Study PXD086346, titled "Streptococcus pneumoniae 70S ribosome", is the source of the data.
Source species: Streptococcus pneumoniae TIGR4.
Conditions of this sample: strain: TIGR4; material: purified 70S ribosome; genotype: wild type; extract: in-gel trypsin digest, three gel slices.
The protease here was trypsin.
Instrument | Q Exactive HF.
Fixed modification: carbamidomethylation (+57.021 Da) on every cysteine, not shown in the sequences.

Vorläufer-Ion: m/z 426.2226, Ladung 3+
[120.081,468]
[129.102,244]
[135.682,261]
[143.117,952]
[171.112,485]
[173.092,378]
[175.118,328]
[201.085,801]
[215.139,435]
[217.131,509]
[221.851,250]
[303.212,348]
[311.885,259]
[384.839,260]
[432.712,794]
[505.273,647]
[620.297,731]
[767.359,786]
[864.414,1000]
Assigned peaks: y2 +RK = 303.21, y4 +SD = 505.27, y5 +D = 620.30, y6 +F = 767.36, y7 +P = 864.41, y7^2+ = 432.71, b2 +VA = 171.11, y1-H2O = 129.10, a2 = 143.12, int. AE-CO = 173.09, int. AE = 201.09, imm(F) = 120.08
Candidates:
* VAELPFDSDRK: 0.99
Molecular formula: C56H89N15O19 | Calculated monoisotopic mass: 1275.6459 Da | Precursor error: +0.0 ppm | Intensity explained: 77% | Backbone bonds with an ion: 6 of 10 | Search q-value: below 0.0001 | Observed mass: 1275.646 Da